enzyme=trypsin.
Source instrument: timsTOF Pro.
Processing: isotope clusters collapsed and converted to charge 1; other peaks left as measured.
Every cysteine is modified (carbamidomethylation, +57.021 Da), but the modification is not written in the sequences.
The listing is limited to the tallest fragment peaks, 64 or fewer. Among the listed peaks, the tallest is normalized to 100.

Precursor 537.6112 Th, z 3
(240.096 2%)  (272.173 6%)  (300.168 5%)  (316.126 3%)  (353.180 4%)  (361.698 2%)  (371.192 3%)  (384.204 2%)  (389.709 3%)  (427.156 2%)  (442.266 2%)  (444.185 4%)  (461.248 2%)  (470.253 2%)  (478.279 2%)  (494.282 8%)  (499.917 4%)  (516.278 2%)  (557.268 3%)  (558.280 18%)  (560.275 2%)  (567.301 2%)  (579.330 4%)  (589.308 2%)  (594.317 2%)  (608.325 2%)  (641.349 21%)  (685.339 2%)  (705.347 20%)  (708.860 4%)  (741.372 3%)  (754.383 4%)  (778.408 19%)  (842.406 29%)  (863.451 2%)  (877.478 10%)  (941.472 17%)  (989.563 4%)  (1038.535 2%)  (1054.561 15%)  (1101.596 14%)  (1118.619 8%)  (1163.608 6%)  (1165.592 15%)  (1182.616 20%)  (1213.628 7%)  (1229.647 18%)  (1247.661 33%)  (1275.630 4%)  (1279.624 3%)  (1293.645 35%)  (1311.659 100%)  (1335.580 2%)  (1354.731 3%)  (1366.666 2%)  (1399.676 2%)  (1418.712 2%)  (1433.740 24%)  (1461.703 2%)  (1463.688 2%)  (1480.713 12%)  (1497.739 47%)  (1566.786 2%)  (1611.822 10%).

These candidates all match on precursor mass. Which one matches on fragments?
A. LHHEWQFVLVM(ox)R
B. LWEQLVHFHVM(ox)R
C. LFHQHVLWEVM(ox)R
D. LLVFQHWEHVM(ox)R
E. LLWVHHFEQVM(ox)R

Final answer: B, LWEQLVHFHVM(ox)R. The number of matched b and y ions is 1 for A, 11 for B, 2 for C, 2 for D and 1 for E.

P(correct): 99%
Identified fragments:
ion	m/z
a2	272.173
b2	300.168
internal WE	316.126
y5++	353.180
internal EQL	371.192
internal VHF	384.204
internal WEQ	444.185
internal QLVH	478.279
y4-CH4SO	494.282
y11+++	499.917
precursor-CH4SO+++	516.278
b4	557.268
y4	558.280
y5-CH4SO	641.349
y5	705.347
y6-CH4SO	778.408
y6	842.406
y7-CH4SO	877.478
y7	941.472
y8	1054.561
y9-CH4SO	1118.619
y9-NH3	1165.592
y9	1182.616
y10-CH4SO	1247.661
y10-H2O	1293.645
y10	1311.659
y11-CH4SO	1433.740
y11-NH3	1480.713
y11	1497.739